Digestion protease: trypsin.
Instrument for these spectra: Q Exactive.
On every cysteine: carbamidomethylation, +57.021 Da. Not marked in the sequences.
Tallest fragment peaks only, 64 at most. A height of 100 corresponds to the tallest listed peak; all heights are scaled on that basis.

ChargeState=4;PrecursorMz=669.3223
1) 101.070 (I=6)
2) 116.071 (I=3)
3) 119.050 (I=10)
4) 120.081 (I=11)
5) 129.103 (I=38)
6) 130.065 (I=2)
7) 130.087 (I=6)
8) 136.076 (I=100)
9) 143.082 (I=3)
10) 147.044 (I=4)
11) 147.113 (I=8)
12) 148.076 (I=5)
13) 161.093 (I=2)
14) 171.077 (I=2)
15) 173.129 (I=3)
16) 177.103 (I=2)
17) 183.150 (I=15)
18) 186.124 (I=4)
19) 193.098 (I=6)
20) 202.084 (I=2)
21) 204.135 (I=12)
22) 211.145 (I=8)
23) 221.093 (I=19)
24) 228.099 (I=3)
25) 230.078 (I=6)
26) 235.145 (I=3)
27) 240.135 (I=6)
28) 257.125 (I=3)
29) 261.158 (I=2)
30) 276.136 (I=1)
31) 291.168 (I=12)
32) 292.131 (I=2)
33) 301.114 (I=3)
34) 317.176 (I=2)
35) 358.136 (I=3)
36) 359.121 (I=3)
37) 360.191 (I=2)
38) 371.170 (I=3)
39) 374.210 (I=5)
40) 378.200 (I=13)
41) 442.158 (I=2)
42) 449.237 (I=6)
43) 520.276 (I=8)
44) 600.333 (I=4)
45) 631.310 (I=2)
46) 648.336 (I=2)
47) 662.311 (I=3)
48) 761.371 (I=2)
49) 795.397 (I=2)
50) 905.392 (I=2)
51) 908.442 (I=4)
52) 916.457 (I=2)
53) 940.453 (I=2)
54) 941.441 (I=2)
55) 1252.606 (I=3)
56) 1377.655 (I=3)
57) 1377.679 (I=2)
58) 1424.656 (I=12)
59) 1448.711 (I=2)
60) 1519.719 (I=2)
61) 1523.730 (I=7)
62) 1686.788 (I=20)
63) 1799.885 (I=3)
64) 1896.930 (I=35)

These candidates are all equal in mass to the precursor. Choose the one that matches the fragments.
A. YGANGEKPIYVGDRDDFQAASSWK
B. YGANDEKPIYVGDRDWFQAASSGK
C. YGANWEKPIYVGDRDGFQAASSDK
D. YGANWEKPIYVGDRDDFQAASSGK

YGANDEKPIYVGDRDWFQAASSGK, labeled B.

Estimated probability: 0.99
Peak identities: immonium Y at 136.076, y(1)-H2O at 129.103, y(17) at 1896.930, y(15) at 1686.788, b(2) at 221.093, PI-CO internal at 183.150, y(4) at 378.200, y(2) at 204.135, y(3) at 291.168, y(13) at 1424.656, immonium F at 120.081, PI internal at 211.145, y(6) at 520.276, y(1) at 147.113, y(14) at 1523.730, y(5) at 449.237, immonium Q at 101.070, a(2) at 193.098, y(1)-NH3 at 130.087, ND internal at 230.078, PIY internal at 374.210, y(2)-H2O at 186.124, y(16) at 1799.885, AND internal at 301.114, y(11) at 1252.606, NDE internal at 359.121, GAND internal at 358.136, AA internal at 143.082, y(8) at 795.397, y(7)-NH3 at 631.310, y(17)-NH3 2+ at 940.453, b(3) at 292.131, y(7) at 648.336, y(4)-H2O at 360.191, ND-CO internal at 202.084, FQ internal at 276.136